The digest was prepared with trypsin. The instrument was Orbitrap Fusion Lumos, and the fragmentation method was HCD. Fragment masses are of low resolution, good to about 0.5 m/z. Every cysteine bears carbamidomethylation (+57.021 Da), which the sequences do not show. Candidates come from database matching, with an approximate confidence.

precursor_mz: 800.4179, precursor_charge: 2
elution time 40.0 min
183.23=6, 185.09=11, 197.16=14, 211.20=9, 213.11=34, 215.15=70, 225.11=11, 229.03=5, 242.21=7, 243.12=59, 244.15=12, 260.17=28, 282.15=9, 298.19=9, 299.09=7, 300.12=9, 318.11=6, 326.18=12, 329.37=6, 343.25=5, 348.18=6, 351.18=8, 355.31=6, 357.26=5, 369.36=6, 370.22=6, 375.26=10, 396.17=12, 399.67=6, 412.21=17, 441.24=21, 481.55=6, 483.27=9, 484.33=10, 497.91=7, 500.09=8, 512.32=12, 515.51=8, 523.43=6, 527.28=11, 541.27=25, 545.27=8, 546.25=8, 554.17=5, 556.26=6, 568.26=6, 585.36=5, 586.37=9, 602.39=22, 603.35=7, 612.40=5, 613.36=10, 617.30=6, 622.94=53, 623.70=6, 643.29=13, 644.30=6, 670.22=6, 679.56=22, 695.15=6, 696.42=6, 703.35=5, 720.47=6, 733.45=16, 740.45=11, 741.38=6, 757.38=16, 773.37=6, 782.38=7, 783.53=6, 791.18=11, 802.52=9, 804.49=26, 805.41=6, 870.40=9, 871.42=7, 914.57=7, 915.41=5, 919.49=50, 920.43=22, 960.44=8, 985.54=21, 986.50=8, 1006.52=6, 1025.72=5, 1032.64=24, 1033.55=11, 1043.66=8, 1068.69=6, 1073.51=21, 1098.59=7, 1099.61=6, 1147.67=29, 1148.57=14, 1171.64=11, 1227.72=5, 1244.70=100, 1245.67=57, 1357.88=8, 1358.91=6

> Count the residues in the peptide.
Its length is 14 residues.

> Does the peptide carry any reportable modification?
No, nothing to report.

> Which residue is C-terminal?
Lysine, symbol K.

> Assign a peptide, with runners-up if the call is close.
EILPDIDAMNIDLK, secure

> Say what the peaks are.
260.17  y2
375.26  y3
602.39  y5
733.45  y6
804.49  y7
919.49  y8
1032.64  y9
1147.67  y10
1244.70  y11
622.94  y11^2+
1357.88  y12
679.56  y12^2+
243.12  b2
568.26  b5
242.21  y2-H2O
357.26  y3-H2O
585.36  y5-NH3
1227.72  y11-NH3
225.11  b2-H2O
215.15  a2
603.35  y5 iso1
805.41  y7 iso1
920.43  y8 iso1
1033.55  y9 iso1
1148.57  y10 iso1
1245.67  y11 iso1
1358.91  y12 iso1

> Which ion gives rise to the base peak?
Ion y11 is the peak at m/z 1244.70: the last 11 residues (PDIDAMNIDLK), charge 1+.

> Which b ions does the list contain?
b2 and b5.